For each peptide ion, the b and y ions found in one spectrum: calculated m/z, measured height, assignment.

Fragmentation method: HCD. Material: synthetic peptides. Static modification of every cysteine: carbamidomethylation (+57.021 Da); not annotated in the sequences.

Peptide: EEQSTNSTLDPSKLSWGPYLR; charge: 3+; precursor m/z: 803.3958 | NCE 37
175.119 | 350 = y1
548.319 | 150 = y4
605.341 | 550 = y5
652.362 | 180 = y11^2
709.875 | 50 = y12^2
791.420 | 390 = y6
860.457 | 100 = y15^2
878.452 | 870 = y7
991.536 | 600 = y8
1119.631 | 120 = y9
1206.663 | 160 = y10
1303.716 | 1000 = y11
1418.743 | 220 = y12
1531.827 | 70 = y13

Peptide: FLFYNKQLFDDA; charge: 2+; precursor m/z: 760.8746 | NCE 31
205.082 | 270 = y2
261.160 | 1000 = b2
320.109 | 100 = y3
408.228 | 190 = b3
467.177 | 130 = y4
708.320 | 60 = y6
813.429 | 50 = b6
836.415 | 140 = y7
941.488 | 280 = b7
950.458 | 230 = y8
1054.572 | 190 = b8
1113.521 | 240 = y9
1260.589 | 290 = y10

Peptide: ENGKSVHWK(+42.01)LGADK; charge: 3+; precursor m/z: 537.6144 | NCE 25
147.113 | 470 = y1
244.093 | 120 = b2
376.688 | 110 = b7^2
390.198 | 100 = y4
430.237 | 450 = y7^2
469.728 | 80 = b8^2
498.767 | 250 = y8^2
503.282 | 270 = y5
591.817 | 450 = y10^2
673.388 | 240 = y6
675.352 | 100 = b12^2
684.375 | 1000 = y12^2
732.865 | 410 = b13^2
741.397 | 120 = y13^2
752.369 | 110 = b7
859.467 | 500 = y7

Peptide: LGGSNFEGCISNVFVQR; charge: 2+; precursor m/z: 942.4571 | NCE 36
171.113 | 140 = b2
175.119 | 410 = y1
228.134 | 150 = b3
303.178 | 320 = y2
315.166 | 70 = b4
402.246 | 280 = y3
429.209 | 70 = b5
549.314 | 520 = y4
576.278 | 60 = b6
648.383 | 150 = y5
705.320 | 20 = b7
728.356 | 10 = y12^2
762.426 | 180 = y6
849.458 | 670 = y7
962.542 | 320 = y8
1122.572 | 220 = y9
1179.594 | 1000 = y10
1308.636 | 570 = y11
1455.705 | 210 = y12
1569.748 | 50 = y13

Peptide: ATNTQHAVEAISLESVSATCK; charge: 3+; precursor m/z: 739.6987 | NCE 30
147.113 | 220 = y1
173.092 | 80 = b2
307.143 | 310 = y2
408.191 | 380 = y3
476.728 | 260 = b9^2
479.228 | 310 = y4
512.246 | 410 = b10^2
566.260 | 720 = y5
568.788 | 70 = b11^2
612.304 | 600 = b12^2
653.300 | 80 = b6
665.329 | 340 = y6
724.337 | 210 = b7
752.361 | 870 = y7
823.406 | 290 = b8
881.403 | 1000 = y8
952.448 | 530 = b9
994.487 | 380 = y9
1023.485 | 760 = b10
1081.519 | 630 = y10
1136.569 | 370 = b11
1194.604 | 90 = y11
1223.601 | 280 = b12

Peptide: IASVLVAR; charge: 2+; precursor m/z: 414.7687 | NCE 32
175.119 | 180 = y1
185.128 | 260 = b2
246.156 | 60 = y2
272.160 | 50 = b3
345.224 | 140 = y3
371.229 | 40 = b4
458.309 | 390 = y4
557.377 | 140 = y5
644.409 | 1000 = y6
715.446 | 630 = y7

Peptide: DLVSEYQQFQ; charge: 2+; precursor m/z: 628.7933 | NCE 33
147.076 | 1000 = y1
229.118 | 770 = b2
294.145 | 380 = y2
328.187 | 200 = b3
415.219 | 50 = b4
422.203 | 70 = y3
544.261 | 40 = b5
550.262 | 30 = y4
707.325 | 40 = b6
713.325 | 20 = y5
835.383 | 20 = b7
963.442 | 20 = b8

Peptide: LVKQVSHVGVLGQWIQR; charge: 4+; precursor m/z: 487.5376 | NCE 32
175.119 | 290 = y1
208.634 | 70 = y3^2
213.160 | 150 = b2
301.674 | 60 = y4^2
303.178 | 650 = y2
396.740 | 70 = b7^2
416.262 | 1000 = y3
446.274 | 60 = b8^2
469.313 | 40 = b4
474.785 | 340 = b9^2
524.319 | 460 = b10^2
568.382 | 30 = b5
580.861 | 140 = b11^2
602.341 | 860 = y4
609.372 | 100 = b12^2
673.401 | 130 = b13^2
730.399 | 40 = y5
787.421 | 50 = y6
792.473 | 60 = b7
803.944 | 10 = y14^2
891.541 | 30 = b8
948.562 | 110 = b9
1047.631 | 50 = b10
1217.736 | 40 = b12

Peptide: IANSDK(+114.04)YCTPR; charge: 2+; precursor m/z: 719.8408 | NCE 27
175.119 | 110 = y1
185.128 | 350 = b2
272.172 | 650 = y2
299.171 | 150 = b3
373.219 | 460 = y3
386.203 | 130 = b4
501.230 | 150 = b5
533.250 | 690 = y4
570.759 | 390 = y8^2
627.780 | 1000 = y9^2
663.299 | 850 = y10^2
696.313 | 820 = y5
743.368 | 240 = b6
938.451 | 500 = y6
1053.478 | 370 = y7
1140.510 | 550 = y8
1167.510 | 150 = b9
1254.553 | 490 = y9